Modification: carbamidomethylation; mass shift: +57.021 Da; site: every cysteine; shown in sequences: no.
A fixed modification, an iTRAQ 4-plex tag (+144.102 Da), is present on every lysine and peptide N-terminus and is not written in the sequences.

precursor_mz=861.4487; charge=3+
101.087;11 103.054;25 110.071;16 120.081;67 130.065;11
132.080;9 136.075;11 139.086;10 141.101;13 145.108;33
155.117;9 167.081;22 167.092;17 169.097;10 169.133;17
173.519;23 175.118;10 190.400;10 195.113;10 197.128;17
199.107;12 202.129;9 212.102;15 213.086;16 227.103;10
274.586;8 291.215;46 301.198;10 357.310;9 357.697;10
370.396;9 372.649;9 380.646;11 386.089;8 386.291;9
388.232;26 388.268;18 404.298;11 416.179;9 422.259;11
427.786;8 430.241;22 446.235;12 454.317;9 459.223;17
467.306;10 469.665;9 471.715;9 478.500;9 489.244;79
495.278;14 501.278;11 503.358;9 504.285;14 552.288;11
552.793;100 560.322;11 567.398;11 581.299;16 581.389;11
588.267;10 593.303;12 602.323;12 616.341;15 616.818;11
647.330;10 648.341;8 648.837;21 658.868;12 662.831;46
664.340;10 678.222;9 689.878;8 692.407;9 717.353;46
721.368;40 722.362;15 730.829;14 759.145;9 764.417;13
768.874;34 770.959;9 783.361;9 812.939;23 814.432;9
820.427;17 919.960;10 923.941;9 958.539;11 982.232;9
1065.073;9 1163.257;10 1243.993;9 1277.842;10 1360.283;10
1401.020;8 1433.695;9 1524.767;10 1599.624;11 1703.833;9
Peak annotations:
120.081,imm. F
136.075,imm. Y
145.108,cleaved tag
175.118,y1
195.113,y3(2+)
202.129,b1
446.235,y4
489.244,b4
495.278,b7(2+)
552.793,b8(2+)
581.299,b9(2+)
593.303,y5
602.323,b5
616.341,internal-DIDK
662.831,b10(2+)
664.340,y6
717.353,b6
721.368,y7
768.874,b12(2+)
820.427,y8
Candidate sequences: {"GATDIDKN(deam)GYPDLIVGAFGVDR": "very high"}
Mods: deamidation on N8
Molecular formula: C109[13C]6H180N28[15N]2O37
Monoisotopic mass: 2581.3268 Da
Precursor mass error: -1.0 ppm
Intensity explained: 38%
Cleavages seen: 16 of 21
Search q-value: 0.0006
Species: Homo sapiens
Order not fixed by the main ion series: A2-D4, P11-D12, V20-D21

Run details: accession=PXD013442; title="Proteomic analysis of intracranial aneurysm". The sample material stems from Homo sapiens. Sample conditions: material: brain vessel tissue; groups in itraq mix: control and three intracranial aneurysm subgroups (pooled). Protease for the digest: trypsin. The peptide ions were fragmented by HCD; the mass spectrometer was LTQ Orbitrap.